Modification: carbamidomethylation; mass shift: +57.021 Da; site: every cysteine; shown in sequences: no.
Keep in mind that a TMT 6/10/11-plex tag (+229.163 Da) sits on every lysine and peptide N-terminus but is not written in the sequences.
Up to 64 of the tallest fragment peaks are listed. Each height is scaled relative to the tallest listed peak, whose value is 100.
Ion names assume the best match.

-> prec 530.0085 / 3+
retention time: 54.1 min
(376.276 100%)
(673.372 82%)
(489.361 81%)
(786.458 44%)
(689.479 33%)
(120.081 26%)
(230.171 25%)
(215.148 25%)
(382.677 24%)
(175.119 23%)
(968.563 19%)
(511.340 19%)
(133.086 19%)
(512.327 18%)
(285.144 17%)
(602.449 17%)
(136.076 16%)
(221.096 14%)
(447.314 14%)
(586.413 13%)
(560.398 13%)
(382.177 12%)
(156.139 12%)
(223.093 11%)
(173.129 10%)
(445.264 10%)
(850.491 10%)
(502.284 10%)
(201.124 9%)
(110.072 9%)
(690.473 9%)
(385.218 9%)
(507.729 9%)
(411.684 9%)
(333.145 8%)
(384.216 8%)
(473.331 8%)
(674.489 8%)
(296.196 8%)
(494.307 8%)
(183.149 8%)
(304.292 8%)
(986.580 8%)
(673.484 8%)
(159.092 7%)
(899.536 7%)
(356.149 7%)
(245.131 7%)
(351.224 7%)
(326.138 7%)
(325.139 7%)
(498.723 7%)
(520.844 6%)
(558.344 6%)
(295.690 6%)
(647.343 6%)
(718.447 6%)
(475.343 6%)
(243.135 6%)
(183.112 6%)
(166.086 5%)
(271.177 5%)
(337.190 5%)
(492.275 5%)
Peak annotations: y1 +K (376.276), y2 +L (489.361), y3 +L (602.449), y4 +S (689.479), b2 +SQ (445.264), b3 +L (558.344), b4 +D (673.372), b5 +I (786.458), b6 +L (899.536), b7 +S (986.580), b7-H2O (968.563), int LS-CO (173.129), int LS-H2O (183.112), int LS (201.124), cleaved tag (230.171)
Assignment: SQLDILSLLK
P(correct): 99%
Lower-ranked matches: -
Mods: only the fixed ones
Formula: C67[13C]8H132N14[15N]2O20
Intensity explained: 47%
Backbone bonds with an ion: 8 of 9
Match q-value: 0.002
Source protein: Histone-lysine N-methyltransferase 2D (Kmt2d, A0A0G2JVD6)
Protein positions: 4878-4887
Order taken from the database: S1-Q2

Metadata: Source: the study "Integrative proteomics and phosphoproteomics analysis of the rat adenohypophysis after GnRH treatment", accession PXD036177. The sample is from Rattus norvegicus. The study asks how gonadotropin-releasing hormone (GnRH) stimulation changes protein abundance and protein phosphorylation in the rat adenohypophysis, in relation to FSH synthesis and secretion. Male rats received a GnRH analog (gonadorelin) or served as negative controls, three pooled replicates per group. Samples were TMT-labelled, combined, fractionated by high-pH HPLC and analysed for the proteome and an IMAC-enriched phosphoproteome. Conditions of this sample: material: adenohypophysis; multiplexed conditions: negative control and GnRH (gonadorelin) treated. Enzyme: trypsin. Instrument used: Q Exactive HF. Fragmentation used: HCD.